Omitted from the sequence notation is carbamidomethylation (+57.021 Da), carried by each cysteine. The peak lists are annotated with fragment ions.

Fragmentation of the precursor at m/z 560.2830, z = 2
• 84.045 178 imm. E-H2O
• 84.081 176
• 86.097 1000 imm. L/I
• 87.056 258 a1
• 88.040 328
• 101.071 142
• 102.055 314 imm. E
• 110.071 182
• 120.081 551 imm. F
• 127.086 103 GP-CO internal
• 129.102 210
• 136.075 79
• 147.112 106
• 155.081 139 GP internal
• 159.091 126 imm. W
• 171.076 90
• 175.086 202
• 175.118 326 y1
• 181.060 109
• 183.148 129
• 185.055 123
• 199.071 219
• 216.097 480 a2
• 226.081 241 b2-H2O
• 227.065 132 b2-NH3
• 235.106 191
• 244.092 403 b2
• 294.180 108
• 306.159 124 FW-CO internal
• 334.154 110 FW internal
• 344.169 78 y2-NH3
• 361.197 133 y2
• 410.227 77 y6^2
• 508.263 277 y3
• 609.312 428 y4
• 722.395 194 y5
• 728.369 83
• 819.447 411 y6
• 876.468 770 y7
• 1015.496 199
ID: NEGPLTFWR
How sure: confident
Lower-ranked matches: none in contention
PTMs: none
Formula: C52H74N14O14
Theoretical neutral mass: 1118.5509 Da
Error: +0.5 ppm
Backbone bonds with an ion: 7 of 8
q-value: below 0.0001
Taxon: Phaeodactylum tricornutum
Precursor neutral mass: 1118.551 Da
Residues whose order the peaks leave open: N1-E2

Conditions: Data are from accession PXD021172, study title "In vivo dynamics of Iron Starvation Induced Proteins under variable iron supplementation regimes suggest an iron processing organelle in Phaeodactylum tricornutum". Sample: Phaeodactylum tricornutum. Cells grown in Mf medium, then 3 days iron-deficient ± 1 µM Ga(III)-DFCH; sonication with digitonin, acetone precipitation, trypsin digestion, ZipTip desalting; nanoLC C18 50 cm, 2 h gradient, Q Exactive Plus, HCD Top20 DDA. The sample: material: cells. Digested with trypsin. Instrument | Q Exactive Plus.